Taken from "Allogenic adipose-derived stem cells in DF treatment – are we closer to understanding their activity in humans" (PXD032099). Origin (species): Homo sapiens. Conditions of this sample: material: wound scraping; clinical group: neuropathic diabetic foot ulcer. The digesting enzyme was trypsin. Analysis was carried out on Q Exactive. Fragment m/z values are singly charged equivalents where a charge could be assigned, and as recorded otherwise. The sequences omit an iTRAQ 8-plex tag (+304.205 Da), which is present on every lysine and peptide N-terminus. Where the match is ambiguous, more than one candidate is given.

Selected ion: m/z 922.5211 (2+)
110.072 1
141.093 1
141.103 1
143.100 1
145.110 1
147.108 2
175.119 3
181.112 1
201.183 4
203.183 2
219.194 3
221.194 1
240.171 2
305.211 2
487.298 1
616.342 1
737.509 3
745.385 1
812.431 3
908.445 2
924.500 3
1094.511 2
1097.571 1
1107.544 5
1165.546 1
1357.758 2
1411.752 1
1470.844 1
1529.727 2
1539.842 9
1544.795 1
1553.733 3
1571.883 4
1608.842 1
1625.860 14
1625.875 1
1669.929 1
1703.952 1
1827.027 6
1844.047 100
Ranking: {"KAQYEEIAQR": "90%"}
Modified residues: only the fixed ones
Calculated mass: 1843.0413 Da
Precursor error: -7.4 ppm
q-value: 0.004
Termini: one end was not made by the enzyme
Fragment assignments:
m/z 175.119: y1
m/z 305.211: whole tag
m/z 487.298: y4
m/z 616.342: y5
m/z 737.509: b1
m/z 745.385: y6
m/z 908.445: y7
m/z 1107.544: y9
m/z 1357.758: b6
m/z 1470.844: b7
m/z 1669.929: b9
m/z 1844.047: parent